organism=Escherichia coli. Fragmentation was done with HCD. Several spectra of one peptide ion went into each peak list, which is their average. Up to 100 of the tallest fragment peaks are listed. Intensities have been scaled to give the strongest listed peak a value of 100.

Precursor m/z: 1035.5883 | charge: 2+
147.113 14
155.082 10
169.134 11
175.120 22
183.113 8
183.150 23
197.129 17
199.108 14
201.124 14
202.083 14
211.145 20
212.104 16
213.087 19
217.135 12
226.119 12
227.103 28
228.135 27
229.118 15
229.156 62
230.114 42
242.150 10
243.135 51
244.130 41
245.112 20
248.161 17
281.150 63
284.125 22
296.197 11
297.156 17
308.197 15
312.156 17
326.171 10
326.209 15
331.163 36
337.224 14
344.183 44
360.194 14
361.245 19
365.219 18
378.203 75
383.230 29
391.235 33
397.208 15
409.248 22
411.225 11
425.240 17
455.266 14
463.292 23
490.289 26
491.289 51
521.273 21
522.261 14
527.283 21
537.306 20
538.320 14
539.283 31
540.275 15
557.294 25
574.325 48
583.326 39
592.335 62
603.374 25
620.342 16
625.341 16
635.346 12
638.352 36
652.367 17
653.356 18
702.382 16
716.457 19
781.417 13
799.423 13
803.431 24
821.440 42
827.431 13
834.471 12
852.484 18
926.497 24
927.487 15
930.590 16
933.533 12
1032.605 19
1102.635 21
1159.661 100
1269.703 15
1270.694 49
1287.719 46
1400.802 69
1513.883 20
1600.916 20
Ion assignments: 147.113 y1 | 248.161 y2 | 361.245 y3 | 490.289 y4 | 603.374 y5 | 716.457 y6 | 930.590 y8 | 1102.635 y10 | 1159.661 y11 | 1287.719 y12 | 1400.802 y13 | 1513.883 y14 | 1600.916 y15 | 243.135 b2 | 557.294 b5 | 1269.703 y12-H2O | 1270.694 y12-NH3 | 539.283 b5-H2O | 652.367 b6-H2O | 653.356 b6-NH3 | 326.171 internal-ELT-H2O | 344.183 internal-ELT
Suggested sequence: ELLNSLLQGGDTLLLELTK, 99%
Modified residues: none
Molecular formula: C92H160N22O31
Calculated monoisotopic mass: 2069.1620 Da
Intensity explained: 30%
Taxon: Escherichia coli
Order taken from the database: E1-L2, L3-N4, G10-D11, T12-L13